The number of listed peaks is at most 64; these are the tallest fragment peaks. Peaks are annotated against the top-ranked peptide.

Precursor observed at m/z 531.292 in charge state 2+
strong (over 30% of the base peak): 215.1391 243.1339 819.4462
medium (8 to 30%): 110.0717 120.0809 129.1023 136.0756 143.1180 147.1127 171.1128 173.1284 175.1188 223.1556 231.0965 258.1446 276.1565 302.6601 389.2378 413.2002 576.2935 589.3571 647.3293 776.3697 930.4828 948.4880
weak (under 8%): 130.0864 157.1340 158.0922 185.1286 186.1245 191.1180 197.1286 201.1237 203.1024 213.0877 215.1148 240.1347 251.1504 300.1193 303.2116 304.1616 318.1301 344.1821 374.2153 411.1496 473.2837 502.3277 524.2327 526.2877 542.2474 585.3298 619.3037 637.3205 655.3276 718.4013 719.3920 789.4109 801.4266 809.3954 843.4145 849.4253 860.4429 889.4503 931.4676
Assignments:
ion	m/z
y1	147.1127
y2	276.1565
y3	389.2378
y4	502.3277
y5	589.3571
y6	718.4013
y7	819.4462
y8	948.4880
b2	243.1339
b3	344.1821
y1-H2O	129.1023
y1-NH3	130.0864
y2-H2O	258.1446
y7-H2O	801.4266
y8-H2O	930.4828
y8-NH3	931.4676
b5-H2O	542.2474
b6-H2O	655.3276
a2	215.1391
int SL-CO	173.1284
int SL	201.1237
int ET-CO	203.1024
int ET-H2O	213.0877
int ET	231.0965
int TES-H2O	300.1193
int TES	318.1301
What it could be:
1) LETESLLEK [0.99]
Elemental formula: C46H80N10O18
Theoretical neutral mass: 1060.5652 Da
Share of listed intensity explained: 59%
Bonds covered: 8 of 8
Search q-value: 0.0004
Source protein: NAD-dependent epimerase/dehydratase domain-containing protein (LOC100821428, I1IIN2)
Location: 191-199
Protein's organism: Brachypodium distachyon

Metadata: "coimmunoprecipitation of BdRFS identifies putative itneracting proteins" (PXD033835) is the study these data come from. This one is from Brachypodium distachyon. The sample: material: leaf; health: healthy; extract: co-immunoprecipitation eluate, in-gel trypsin digest. Digestion of the proteins employed trypsin. Mass spectrometer: Q Exactive HF. Fragmentation method: HCD.